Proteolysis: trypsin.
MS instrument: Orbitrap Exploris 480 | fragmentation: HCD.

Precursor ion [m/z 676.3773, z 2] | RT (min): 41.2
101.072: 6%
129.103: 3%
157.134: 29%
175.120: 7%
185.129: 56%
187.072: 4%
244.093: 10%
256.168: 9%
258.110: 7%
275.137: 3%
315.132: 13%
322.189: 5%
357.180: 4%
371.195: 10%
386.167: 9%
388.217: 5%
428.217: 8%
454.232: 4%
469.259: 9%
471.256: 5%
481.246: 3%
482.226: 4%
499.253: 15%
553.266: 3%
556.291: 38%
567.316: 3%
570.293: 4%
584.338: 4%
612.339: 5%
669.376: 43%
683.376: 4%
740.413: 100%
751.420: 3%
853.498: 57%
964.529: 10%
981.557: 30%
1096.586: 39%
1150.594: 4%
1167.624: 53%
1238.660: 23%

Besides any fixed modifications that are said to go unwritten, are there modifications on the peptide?
Negative.

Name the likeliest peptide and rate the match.
IAADQLALSFFR (99%)

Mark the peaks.
* 740.413 = y6
* 853.498 = y7
* 185.129 = b2
* 1167.624 = y10
* 669.376 = y5
* 1096.586 = y9
* 556.291 = y4
* 981.557 = y8
* 157.134 = a2
* 1238.660 = y11
* 499.253 = b5
* 315.132 = int ADQ
* 964.529 = y8-NH3
* 371.195 = b4
* 244.093 = int DQ
* 256.168 = b3
* 469.259 = y3
* 386.167 = int AADQ
* 428.217 = int ADQL
* 175.120 = y1
* 258.110 = int AAD
* 101.072 = Q immonium
* 612.339 = b6
* 471.256 = a5
* 322.189 = y2
* 187.072 = int AD
* 357.180 = int DQL
* 683.376 = b7
* 482.226 = b5-NH3
* 1150.594 = y10-NH3
* 481.246 = b5-H2O